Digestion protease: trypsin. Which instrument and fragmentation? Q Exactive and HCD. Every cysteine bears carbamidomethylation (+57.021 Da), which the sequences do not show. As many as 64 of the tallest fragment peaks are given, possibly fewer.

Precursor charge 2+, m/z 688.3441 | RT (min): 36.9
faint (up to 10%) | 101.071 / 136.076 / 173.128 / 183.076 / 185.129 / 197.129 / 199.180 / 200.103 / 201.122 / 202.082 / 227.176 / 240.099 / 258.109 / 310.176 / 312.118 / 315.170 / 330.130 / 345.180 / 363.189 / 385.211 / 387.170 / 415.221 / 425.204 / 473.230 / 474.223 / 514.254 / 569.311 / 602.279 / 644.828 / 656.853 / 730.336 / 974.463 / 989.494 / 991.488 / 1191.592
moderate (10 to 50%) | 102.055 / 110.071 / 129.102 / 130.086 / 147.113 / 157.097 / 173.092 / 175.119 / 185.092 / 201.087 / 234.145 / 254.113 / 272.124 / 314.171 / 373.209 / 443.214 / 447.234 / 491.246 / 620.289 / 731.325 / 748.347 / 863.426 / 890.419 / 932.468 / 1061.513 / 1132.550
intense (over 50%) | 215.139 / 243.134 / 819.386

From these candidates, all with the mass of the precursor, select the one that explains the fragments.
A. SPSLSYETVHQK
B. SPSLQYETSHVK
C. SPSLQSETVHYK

Pick C, SPSLQSETVHYK. Matched b and y ions per candidate: 7 for A, 8 for B and 10 for C.

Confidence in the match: high
Ion assignments: 147.113 [y1] | 310.176 [y2] | 447.234 [y3] | 863.426 [y7] | 991.488 [y8] | 1191.592 [y10] | 644.828 [y11(2+)] | 185.092 [b2] | 272.124 [b3] | 385.211 [b4] | 129.102 [y1-18] | 130.086 [y1-17] | 974.463 [y8-17] | 254.113 [b3-18] | 157.097 [a2] | 101.071 [Q immonium] | 102.055 [E immonium] | 110.071 [H immonium] | 136.076 [Y immonium]
Probably co-isolated: LEAELAQEQESK, 2+, precursor 687.84. Ions: 234.145 [y2] | 243.134 [b2] | 314.171 [b3] | 363.189 [y3] | 443.214 [b4] | 491.246 [y4] | 620.289 [y5] | 748.347 [y6] | 819.386 [y7] | 932.468 [y8] | 1061.513 [y9] | 1132.550 [y10]